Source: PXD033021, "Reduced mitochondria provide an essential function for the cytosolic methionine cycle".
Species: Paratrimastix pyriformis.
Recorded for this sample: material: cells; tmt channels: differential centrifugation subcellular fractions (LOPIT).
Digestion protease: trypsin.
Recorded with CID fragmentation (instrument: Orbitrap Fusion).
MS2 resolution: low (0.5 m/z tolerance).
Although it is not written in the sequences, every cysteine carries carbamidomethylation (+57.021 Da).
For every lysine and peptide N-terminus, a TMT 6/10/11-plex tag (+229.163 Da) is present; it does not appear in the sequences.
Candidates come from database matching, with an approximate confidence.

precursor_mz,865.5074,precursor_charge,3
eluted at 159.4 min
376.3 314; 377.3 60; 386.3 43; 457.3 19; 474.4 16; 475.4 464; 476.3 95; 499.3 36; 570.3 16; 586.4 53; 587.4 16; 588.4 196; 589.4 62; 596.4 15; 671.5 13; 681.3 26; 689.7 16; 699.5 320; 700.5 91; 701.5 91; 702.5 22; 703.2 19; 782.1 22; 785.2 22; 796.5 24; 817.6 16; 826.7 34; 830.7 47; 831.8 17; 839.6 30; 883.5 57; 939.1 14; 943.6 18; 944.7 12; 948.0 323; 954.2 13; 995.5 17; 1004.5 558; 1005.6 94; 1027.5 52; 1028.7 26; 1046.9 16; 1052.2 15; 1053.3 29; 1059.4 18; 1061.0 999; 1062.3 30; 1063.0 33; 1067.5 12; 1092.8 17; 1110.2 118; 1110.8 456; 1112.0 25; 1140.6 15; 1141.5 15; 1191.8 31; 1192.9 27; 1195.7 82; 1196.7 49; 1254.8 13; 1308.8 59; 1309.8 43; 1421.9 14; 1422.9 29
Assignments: 376.3 is y1, 475.4 is y2, 588.4 is y3, 701.5 is y4, 830.7 is y5, 386.3 is b2, 499.3 is b3, 586.4 is b4, 699.5 is b5, 796.5 is b6, 1191.8 is b10, 826.7 is b14^2+, 1004.5 is b17^2+, 1061.0 is b18^2+, 1110.2 is b19^2+, 839.6 is a7, 377.3 is y1 iso1, 476.3 is y2 iso1, 587.4 is b4 iso1, 589.4 is y3 iso1, 700.5 is b5 iso1, 831.8 is y5 iso1, 1192.9 is b10 iso1
Candidates: {"GVLSLPAPQVSDEELELIVK": "99%"}
Theoretical neutral mass: 2593.4984 Da
Precursor error: +0.8 ppm
Backbone bonds with an ion: 12 of 19
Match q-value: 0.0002
From protein: Pre-mRNA-splicing factor cef-1 (PAPYR_7033, A0ABQ8UDV5)
Protein's organism: Paratrimastix pyriformis
Neutral mass: 2593.500 Da
Order taken from the database: G1-V2, A7-V10, S11-E14